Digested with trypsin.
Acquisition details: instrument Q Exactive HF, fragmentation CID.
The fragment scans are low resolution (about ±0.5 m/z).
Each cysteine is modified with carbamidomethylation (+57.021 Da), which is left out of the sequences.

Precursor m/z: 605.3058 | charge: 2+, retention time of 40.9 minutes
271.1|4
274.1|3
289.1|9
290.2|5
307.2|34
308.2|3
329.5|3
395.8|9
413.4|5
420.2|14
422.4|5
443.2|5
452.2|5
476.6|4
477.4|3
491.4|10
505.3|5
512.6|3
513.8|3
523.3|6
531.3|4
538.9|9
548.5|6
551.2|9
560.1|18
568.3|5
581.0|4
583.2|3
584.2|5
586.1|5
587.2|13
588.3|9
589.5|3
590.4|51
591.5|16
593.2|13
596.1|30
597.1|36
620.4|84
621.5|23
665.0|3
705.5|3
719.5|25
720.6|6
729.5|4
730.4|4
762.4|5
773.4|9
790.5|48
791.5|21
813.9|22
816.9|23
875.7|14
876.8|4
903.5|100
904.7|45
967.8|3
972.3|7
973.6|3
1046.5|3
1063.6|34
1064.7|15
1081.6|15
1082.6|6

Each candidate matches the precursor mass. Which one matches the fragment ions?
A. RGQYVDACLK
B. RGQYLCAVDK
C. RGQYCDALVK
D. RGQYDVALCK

The answer is D. Looking at matched b and y ions, we get 8 for A, 3 for B, 4 for C and 13 for D.

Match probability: 0.99
Peak assignments:
* 307.2 = y2
* 420.2 = y3
* 491.4 = y4
* 590.4 = y5
* 705.5 = y6
* 505.3 = b4
* 620.4 = b5
* 719.5 = b6
* 790.5 = b7
* 395.8 = b7++
* 903.5 = b8
* 1063.6 = b9
* 289.1 = y2-H2O
* 773.4 = b7-NH3
* 1046.5 = b9-NH3
* 762.4 = a7
* 591.5 = y5 iso1
* 621.5 = b5 iso1
* 720.6 = b6 iso1
* 791.5 = b7 iso1
* 904.7 = b8 iso1
* 1064.7 = b9 iso1